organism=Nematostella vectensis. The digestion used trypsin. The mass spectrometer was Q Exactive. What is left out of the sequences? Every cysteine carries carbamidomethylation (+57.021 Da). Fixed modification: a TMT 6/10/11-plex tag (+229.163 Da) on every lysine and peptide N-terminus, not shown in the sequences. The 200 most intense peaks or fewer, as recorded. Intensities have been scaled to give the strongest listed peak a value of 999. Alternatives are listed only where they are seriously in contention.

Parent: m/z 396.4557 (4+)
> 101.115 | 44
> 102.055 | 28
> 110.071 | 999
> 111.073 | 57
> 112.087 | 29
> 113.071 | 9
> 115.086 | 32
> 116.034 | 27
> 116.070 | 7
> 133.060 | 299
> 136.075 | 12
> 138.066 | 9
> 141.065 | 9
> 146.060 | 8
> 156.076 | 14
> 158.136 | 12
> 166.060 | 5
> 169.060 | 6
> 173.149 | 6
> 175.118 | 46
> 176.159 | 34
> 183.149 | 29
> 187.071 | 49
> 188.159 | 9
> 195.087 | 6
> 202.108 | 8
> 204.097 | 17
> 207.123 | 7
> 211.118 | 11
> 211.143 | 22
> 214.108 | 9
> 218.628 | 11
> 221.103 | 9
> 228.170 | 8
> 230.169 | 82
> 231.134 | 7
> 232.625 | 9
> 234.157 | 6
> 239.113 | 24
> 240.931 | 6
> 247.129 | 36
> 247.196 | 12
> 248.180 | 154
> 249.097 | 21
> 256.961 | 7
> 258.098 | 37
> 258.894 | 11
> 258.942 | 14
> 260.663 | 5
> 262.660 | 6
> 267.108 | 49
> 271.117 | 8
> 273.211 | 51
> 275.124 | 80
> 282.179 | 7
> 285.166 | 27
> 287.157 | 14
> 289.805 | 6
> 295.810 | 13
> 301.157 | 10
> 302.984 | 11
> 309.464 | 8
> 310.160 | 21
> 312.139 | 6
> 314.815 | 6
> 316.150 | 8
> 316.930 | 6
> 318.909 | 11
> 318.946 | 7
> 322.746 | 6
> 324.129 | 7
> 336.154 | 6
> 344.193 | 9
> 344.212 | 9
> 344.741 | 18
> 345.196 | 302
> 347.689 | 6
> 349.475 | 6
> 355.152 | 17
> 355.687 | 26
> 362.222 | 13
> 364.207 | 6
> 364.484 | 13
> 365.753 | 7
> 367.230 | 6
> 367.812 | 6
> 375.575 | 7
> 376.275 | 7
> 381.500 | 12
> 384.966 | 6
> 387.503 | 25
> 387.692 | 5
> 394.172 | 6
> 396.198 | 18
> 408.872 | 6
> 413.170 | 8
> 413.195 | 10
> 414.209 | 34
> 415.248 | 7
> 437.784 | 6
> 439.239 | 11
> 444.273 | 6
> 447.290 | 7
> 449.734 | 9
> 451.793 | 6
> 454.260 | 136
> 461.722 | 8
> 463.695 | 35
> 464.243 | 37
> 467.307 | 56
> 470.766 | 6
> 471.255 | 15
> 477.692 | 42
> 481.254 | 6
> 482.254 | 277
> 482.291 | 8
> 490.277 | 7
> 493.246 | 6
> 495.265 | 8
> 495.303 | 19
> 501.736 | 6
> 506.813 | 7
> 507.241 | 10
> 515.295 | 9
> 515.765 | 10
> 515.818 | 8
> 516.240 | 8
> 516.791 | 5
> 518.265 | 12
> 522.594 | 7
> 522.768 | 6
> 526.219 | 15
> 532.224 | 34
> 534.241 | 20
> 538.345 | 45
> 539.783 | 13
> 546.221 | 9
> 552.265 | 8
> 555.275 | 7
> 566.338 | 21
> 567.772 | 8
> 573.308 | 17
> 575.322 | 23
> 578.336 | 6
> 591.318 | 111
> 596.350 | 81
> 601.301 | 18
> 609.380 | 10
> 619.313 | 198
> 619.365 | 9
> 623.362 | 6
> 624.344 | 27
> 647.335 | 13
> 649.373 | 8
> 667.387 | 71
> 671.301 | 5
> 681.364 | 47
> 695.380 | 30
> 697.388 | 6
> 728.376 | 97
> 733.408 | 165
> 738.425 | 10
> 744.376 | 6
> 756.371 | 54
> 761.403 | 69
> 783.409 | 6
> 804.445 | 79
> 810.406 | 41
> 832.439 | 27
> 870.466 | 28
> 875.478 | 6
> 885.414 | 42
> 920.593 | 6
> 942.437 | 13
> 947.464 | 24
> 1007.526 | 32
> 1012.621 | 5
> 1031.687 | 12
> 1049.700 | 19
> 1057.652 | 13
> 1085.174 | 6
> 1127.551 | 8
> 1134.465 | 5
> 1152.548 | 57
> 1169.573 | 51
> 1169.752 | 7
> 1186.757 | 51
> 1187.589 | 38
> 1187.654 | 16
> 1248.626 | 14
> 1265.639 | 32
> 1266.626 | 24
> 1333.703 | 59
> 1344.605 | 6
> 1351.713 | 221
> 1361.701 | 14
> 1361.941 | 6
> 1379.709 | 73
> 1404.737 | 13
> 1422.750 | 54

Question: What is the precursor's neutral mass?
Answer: A neutral mass of 1581.794 Da follows from (m/z − 1.00728) × 4.

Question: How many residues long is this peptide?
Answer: Number of residues: 12.

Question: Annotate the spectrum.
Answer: 102.055 -> Imm-E | 110.071 -> Imm-H | 111.073 -> Imm-H isotope | 112.087 -> Imm-R-NH3 | 116.034 -> y1-NH3 | 133.060 -> y1 | 183.149 -> int(PL-CO) | 187.071 -> y2-NH3 | 204.097 -> y2 | 211.143 -> int(PL) | 230.169 -> intact tag | 232.625 -> b2-H2O++ | 239.113 -> int(HE-CO) | 247.129 -> int(HH-CO) | 249.097 -> int(HE-H2O) | 267.108 -> int(HE) | 275.124 -> int(HH) | 282.179 -> int(PLA) | 285.166 -> int(GAR) | 295.810 -> b5+++ | 301.157 -> b3-H2O++ | 310.160 -> b3++ | 314.815 -> b6+++ | 324.129 -> int(HEG) | 345.196 -> b1 | 414.209 -> int(EGAR) | 454.260 -> a2 | 464.243 -> b2-H2O | 482.254 -> b2 | 507.241 -> b7++ | 591.318 -> a3 | 601.301 -> b3-H2O | 619.313 -> b3 | 624.344 -> y6-NH3 | 681.364 -> y7-NH3 | 728.376 -> a4 | 756.371 -> b4 | 810.406 -> y8-NH3 | 885.414 -> b5 | 942.437 -> b6 | 947.464 -> y9-NH3 | 1152.548 -> b8-NH3 | 1169.573 -> b8 | 1248.626 -> b9-H2O | 1266.626 -> b9 | 1351.713 -> a10 | 1361.701 -> b10-H2O | 1379.709 -> b10

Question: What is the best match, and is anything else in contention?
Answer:
  DHHHEGARPLAN | 0.99

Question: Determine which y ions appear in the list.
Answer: y1 and y2.

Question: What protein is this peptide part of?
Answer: Uncharacterized protein (NEMVEDRAFT_v1g241995, A7S0I9), residues 182 to 193.